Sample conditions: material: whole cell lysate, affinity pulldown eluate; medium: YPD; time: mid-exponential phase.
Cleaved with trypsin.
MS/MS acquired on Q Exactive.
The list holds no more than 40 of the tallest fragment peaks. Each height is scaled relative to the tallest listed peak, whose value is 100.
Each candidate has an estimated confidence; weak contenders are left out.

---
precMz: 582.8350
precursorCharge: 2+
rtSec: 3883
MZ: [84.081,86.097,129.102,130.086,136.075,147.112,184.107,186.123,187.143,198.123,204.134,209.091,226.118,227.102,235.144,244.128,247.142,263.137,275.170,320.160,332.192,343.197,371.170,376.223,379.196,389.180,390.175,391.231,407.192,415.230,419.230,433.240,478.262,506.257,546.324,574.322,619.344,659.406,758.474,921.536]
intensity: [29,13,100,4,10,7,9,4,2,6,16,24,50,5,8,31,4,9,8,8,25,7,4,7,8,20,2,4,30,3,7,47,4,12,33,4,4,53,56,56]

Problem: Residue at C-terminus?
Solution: Residue: lysine (K).

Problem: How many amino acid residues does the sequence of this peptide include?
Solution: It contains 11 residues.

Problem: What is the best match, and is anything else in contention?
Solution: DKYVLITGAGK
Assignment confidence: 0.99

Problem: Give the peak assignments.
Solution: Imm-K-NH3 (84.08), Imm-L/I (86.10), y1-H2O (129.10), y1-NH3 (130.09), Imm-Y (136.08), y1 (147.11), y2-H2O (186.12), y2 (204.13), b2-H2O (226.12), b2-NH3 (227.10), int. YV-CO (235.14), b2 (244.13), int. YV (263.14), y3 (275.17), y4 (332.19), int. ITGA (343.20), int. YVL (376.22), a3 (379.20), b3-H2O (389.18), int. KYV (391.23), b3 (407.19), y5-H2O (415.23), y5 (433.24), a4 (478.26), b4 (506.26), y6 (546.32), parent-NH3++ (574.32), b5 (619.34), y7 (659.41), y8 (758.47), y9 (921.54)